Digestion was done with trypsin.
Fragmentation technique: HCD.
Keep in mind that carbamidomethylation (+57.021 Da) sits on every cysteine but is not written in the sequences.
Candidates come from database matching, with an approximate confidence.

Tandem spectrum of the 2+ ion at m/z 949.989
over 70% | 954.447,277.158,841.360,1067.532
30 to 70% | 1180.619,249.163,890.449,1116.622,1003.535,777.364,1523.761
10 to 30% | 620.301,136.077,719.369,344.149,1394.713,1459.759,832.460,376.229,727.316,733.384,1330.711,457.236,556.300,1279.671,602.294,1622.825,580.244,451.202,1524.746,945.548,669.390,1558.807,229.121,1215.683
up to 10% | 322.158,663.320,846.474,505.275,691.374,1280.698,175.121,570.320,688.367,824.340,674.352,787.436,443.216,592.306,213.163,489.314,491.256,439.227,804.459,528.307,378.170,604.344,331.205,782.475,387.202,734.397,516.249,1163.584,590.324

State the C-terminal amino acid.
R = arginine.

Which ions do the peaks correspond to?
Y immonium 136.08, y1 175.12, internal LV 213.16, internal VE 229.12, a2 249.16, b2 277.16, y2 322.16, internal VED 344.15, b3 376.23, y3-CH4SO 387.20, internal VEDV 443.22, y3 451.20, internal LVED 457.24, b4 505.28, y4-CH4SO 516.25, y4 580.24, a5 592.31, b5-H2O 602.29, b5 620.30, y5-CH4SO 663.32, a6 691.37, b6 719.37, y5 727.32, y6-CH4SO 777.36, a7 804.46, y6-NH3 824.34, b7 832.46, y6 841.36, y7-CH4SO 890.45, b8 945.55, y7 954.45, y8-CH4SO 1003.54, y8 1067.53, y9-CH4SO 1116.62, y9-NH3 1163.58, y9 1180.62, y10-CH4SO 1215.68, y11-CH4SO 1330.71, y11 1394.71, y12-CH4SO 1459.76, y12 1523.76, y13 1622.83

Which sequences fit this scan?
1) YLVEDVLLLNFEEM[+15.9949]R 0.99

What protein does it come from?
Kelch-like protein 14 (KLHL14, Q9P2G3), residues 208 to 222.

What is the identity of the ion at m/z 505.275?
The identity of the m/z 505.275 peak is b4: the first 4 residues (YLVE), charge 1+.